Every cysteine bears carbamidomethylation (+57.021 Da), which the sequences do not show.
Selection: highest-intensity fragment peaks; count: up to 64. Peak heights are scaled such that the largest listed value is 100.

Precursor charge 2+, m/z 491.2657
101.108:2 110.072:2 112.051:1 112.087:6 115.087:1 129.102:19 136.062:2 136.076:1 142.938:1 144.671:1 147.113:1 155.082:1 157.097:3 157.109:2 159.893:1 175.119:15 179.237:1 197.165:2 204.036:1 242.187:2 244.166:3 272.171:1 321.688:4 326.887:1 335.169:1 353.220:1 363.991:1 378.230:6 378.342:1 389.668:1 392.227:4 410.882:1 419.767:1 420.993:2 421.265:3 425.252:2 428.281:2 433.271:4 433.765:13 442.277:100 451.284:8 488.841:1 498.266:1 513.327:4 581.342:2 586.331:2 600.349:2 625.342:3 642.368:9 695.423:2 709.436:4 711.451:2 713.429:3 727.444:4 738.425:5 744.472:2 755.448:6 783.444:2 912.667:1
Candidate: KLELS(ph)RR
Confidence: near certain
Modified residues: phosphorylation on S5
Chemical formula: C38H73N14O14P
Precursor mass error: +0.0 ppm
Share of listed intensity explained: 57%
Taxon: Homo sapiens
Stretches of unproven order: K1-L2, E3-R6
Annotation:
y1: 175.119
b2: 242.187
y1-H2O: 157.109
y4-H3PO4: 513.327
y5-H3PO4: 642.368
y5-H3PO4++: 321.688
y6-H3PO4: 755.448
y6-H3PO4++: 378.230
b3-H2O: 353.220
b6-H3PO4: 709.436
a1: 101.108
prec-H3PO4++: 442.277
imm R-NH3: 112.087

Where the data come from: The sample is from Homo sapiens. Recorded for this sample: material: cultured cells (cell line). Data acquired on Q Exactive HF.